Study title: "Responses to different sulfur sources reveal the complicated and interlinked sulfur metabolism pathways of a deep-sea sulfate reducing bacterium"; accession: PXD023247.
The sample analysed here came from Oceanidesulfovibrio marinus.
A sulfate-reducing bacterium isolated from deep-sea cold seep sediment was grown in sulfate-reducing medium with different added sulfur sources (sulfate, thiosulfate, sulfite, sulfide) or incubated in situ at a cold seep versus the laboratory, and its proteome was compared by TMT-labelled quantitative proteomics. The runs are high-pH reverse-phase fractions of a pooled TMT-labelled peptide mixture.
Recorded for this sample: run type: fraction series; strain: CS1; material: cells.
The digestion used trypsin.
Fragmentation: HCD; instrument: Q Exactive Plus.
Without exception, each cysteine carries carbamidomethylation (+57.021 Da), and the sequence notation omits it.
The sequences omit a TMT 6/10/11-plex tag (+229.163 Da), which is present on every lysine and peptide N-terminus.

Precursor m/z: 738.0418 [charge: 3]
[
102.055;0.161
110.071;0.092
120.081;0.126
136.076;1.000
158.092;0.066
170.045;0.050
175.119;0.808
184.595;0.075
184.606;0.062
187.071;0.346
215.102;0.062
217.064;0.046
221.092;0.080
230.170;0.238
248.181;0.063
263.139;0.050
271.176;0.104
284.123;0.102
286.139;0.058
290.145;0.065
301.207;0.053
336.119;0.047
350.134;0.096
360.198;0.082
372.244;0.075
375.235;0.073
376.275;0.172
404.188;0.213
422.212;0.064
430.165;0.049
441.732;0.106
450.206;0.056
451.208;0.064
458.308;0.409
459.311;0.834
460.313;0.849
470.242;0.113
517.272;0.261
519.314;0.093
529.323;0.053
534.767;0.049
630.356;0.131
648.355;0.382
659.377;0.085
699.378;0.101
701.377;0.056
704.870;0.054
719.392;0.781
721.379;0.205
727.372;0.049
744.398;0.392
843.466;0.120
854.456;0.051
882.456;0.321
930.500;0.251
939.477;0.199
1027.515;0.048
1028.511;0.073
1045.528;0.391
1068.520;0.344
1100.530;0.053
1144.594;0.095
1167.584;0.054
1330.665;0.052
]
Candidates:
#1 AAFEAYGEVN(+0.98)SVNLINDR	0.99
Cleavages seen: 17 of 17
Measured neutral mass: 2211.104 Da
Order not shown by the fragments: none
Identified fragments:
175.12	y1
290.15	y2
404.19	y3
517.27	y4
630.36	y5
744.40	y6
843.47	y7
930.50	y8
1045.53	y9
1144.59	y10
1330.67	y12
301.21	b1
372.24	b2
519.31	b3
648.36	b4
719.39	b5
882.46	b6
939.48	b7
1068.52	b8
1167.58	b9
158.09	y1-NH3
727.37	y6-NH3
1027.52	y9-H2O
701.38	b5-H2O
854.46	a6
187.07	int. GE
215.10	int. VN(+0.98)
221.09	int. YG
286.14	int. GEV
350.13	int. YGE
102.06	immonium E
120.08	immonium F
136.08	immonium Y
230.17	whole tag